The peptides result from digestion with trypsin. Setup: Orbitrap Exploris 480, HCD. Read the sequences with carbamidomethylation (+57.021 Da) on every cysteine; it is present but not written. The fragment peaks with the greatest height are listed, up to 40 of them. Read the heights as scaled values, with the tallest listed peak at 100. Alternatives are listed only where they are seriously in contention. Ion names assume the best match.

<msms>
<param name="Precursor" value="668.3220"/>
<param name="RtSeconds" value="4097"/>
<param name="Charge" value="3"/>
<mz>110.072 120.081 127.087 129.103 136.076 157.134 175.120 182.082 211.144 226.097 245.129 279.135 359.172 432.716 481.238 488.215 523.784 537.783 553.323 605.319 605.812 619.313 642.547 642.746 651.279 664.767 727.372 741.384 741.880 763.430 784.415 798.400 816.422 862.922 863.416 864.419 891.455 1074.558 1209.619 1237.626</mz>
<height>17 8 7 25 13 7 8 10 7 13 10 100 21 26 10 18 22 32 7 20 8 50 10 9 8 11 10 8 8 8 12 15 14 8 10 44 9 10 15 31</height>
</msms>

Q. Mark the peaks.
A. 182.082 y1 +Y, 279.135 y2 +P, 864.419 b8, 432.716 b8(2+), 481.238 b9(2+) +P, 1074.558 b10 +L, 537.783 b10(2+), 1237.626 b11 +Y, 619.313 b11(2+), 741.384 b13(2+) +PF, 798.400 b14(2+) +N, 862.922 b15(2+) +E, 651.279 y5-H2O, 211.144 int(PL), 245.129 int(PF), 359.172 int(PFN), 488.215 int(PFNE), 110.072 H immonium, 120.081 F immonium, 136.076 Y immonium, 741.880 b13(2+) iso1, 863.416 b15(2+) iso1

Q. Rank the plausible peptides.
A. {"MVPRDAGHPLYPFNEPY": "99%"}